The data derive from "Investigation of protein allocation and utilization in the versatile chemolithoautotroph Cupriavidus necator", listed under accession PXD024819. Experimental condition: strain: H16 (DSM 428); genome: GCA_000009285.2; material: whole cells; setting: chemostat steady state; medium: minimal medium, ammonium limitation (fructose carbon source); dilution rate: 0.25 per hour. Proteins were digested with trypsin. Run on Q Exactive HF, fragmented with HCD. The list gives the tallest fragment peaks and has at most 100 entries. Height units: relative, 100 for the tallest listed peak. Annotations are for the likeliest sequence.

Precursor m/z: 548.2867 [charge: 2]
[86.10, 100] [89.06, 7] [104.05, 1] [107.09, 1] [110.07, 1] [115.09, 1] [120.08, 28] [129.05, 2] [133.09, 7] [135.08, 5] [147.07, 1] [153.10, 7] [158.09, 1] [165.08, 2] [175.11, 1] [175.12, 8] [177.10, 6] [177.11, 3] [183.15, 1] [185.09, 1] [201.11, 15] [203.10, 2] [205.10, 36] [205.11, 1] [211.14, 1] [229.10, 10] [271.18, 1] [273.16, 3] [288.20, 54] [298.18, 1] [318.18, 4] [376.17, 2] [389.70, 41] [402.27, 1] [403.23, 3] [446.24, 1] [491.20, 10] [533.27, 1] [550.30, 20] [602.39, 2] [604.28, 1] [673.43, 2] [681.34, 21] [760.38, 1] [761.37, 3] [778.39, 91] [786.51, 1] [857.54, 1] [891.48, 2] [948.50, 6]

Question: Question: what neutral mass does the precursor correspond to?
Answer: The value is 1094.559 Da, the product of (m/z − 1.00728) and 2.

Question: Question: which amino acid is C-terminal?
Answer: R, arginine.

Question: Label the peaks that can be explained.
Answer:
- y(1) +R, 175.12
- y(2) +L, 288.20
- y(3) +D, 403.23
- y(4) +F, 550.30
- y(5) +M, 681.34
- y(6) +P, 778.39
- y(6)++, 389.70
- y(7) +L, 891.48
- y(7)++, 446.24
- y(8) +G, 948.50
- b(2) +FG, 205.10
- b(3) +L, 318.18
- y(1)-NH3, 158.09
- y(2)-NH3, 271.18
- y(4)-NH3, 533.27
- y(6)-H2O, 760.38
- y(6)-NH3, 761.37
- a(2), 177.10
- LP-CO internal, 183.15
- PM-CO internal, 201.11
- LP internal, 211.14
- PM internal, 229.10
- PMF internal, 376.17
- PMFD internal, 491.20
- PMFDL internal, 604.28
- immonium L/I, 86.10
- immonium M, 104.05
- immonium F, 120.08

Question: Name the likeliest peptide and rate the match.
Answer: FGLPMFDLR
Confidence in the match: almost certain
Not ruled out: -

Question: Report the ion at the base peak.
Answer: The signal at m/z 86.10 is annotated immonium L/I: the immonium ion of leucine or isoleucine.